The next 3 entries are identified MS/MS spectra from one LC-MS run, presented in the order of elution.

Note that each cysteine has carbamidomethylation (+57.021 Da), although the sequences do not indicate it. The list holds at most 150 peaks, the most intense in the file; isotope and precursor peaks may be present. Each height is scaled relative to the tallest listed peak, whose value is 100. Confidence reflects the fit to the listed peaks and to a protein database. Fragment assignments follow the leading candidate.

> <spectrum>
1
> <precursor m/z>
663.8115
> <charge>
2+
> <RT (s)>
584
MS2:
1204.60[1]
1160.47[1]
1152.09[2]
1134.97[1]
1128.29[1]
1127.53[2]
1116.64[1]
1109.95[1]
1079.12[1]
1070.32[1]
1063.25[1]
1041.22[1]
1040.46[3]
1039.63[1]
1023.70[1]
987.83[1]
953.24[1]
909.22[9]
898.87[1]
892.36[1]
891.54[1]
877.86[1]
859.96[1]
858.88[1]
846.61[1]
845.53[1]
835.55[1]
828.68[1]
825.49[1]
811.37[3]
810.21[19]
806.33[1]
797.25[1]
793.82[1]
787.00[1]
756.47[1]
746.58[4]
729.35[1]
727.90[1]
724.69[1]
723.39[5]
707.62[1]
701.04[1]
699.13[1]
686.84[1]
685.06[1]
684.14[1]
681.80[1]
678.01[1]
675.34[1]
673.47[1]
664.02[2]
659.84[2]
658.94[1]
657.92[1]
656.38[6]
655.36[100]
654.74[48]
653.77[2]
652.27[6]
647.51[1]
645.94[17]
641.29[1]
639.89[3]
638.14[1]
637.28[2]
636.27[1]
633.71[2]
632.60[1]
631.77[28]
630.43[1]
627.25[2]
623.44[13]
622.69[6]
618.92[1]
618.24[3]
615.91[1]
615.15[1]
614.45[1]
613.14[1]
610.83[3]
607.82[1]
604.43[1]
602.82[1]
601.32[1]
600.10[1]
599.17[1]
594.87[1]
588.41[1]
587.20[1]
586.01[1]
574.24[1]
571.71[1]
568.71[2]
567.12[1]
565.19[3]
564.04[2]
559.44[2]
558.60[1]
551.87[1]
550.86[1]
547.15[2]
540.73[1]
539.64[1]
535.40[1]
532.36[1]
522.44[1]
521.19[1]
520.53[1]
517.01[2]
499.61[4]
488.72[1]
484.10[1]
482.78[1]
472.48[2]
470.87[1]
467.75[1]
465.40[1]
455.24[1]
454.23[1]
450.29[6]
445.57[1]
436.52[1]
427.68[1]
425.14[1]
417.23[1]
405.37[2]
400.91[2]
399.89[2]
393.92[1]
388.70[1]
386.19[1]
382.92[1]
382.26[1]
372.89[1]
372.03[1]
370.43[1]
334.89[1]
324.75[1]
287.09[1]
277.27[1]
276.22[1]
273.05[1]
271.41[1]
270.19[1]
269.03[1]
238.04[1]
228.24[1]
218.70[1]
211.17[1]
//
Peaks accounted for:
- 450.29: y3
- 565.19: y4
- 652.27: y5
- 723.39: y6
- 810.21: y7
- 909.22: y8
- 1040.46: y9
- 1127.53: y10
- 654.74: precursor-H2O^2+
- 811.37: y7 M+1
Candidates: {"QASMVSASDM(ox)KR": "firm, 99%"}

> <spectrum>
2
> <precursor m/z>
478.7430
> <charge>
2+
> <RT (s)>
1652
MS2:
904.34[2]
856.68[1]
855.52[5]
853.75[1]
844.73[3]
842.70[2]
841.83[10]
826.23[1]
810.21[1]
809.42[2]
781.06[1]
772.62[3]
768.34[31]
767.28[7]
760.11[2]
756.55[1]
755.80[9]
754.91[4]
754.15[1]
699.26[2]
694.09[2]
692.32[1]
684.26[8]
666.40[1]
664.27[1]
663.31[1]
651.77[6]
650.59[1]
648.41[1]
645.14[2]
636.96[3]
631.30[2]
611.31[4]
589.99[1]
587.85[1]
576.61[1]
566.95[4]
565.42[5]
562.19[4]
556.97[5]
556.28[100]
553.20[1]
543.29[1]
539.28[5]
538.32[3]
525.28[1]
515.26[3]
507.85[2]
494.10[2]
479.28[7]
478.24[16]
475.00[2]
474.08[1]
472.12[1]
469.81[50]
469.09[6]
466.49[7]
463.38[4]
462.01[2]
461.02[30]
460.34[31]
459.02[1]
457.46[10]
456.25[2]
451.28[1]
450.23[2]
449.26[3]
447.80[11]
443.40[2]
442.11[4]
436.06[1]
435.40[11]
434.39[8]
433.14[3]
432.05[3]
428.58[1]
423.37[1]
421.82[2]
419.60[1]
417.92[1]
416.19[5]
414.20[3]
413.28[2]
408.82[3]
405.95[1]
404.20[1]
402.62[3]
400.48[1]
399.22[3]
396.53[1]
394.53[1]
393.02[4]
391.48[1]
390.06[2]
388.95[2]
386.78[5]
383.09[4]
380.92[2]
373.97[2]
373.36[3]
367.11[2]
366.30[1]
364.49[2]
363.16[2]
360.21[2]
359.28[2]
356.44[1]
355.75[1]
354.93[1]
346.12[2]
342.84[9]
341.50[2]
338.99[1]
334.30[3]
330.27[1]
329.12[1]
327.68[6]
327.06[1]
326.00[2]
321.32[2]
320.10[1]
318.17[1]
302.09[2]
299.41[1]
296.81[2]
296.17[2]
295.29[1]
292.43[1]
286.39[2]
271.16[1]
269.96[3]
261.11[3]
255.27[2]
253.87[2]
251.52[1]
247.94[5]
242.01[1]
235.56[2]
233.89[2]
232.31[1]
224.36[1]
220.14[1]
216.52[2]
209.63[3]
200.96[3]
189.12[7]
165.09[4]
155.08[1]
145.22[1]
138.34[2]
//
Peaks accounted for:
- 768.34: y6
- 855.52: y7
- 189.12: b2
- 449.26: b4
- 562.19: b5
- 469.81: precursor-H2O^2+
- 856.68: y7 M+1
Candidates: {"TSMEIFTK": "good, 95%"}

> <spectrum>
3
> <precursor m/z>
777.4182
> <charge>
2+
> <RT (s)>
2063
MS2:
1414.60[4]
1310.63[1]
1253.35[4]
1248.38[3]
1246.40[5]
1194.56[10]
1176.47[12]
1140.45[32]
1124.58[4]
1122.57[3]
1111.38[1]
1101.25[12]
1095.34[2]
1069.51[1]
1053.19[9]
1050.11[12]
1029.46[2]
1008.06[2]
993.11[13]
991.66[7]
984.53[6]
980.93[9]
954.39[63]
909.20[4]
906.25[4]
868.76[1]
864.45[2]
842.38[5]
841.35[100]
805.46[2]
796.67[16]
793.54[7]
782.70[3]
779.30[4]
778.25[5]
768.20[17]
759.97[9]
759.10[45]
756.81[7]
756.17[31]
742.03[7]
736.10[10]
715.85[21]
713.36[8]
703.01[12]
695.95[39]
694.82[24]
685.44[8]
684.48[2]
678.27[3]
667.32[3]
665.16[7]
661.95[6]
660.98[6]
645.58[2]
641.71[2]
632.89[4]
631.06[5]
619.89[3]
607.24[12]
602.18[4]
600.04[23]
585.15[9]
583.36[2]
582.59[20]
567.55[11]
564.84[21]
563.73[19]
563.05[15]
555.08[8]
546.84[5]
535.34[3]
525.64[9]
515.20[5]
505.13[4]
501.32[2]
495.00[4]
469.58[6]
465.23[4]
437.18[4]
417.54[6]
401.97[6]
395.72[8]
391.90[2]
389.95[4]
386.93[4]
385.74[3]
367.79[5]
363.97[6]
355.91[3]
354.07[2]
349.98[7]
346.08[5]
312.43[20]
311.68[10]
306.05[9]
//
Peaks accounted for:
- 346.08: y3
- 841.35: y8
- 954.39: y9
- 1140.45: y11
- 600.04: b6
- 713.36: b7
- 1122.57: y11-H2O
- 768.20: precursor-H2O^2+
- 842.38: y8 M+1
Candidates: {"ENGISVLPVVEAGNR": "firm, 99%"}

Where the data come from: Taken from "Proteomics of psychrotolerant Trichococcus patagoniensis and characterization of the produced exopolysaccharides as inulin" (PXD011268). Species sampled: Trichococcus patagoniensis. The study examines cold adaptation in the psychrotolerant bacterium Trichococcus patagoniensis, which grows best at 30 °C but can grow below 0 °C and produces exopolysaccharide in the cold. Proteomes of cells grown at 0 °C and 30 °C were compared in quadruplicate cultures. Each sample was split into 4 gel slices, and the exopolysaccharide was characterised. Experimental condition: strain: DSM 18806T; material: cells; treatment: growth at 30 °C; extract: French press lysate, in-gel tryptic digest; fraction: gel slice d. Digestion protease: trypsin. Instrument: LTQ Orbitrap, CID. Fragment tolerance: 0.5 m/z.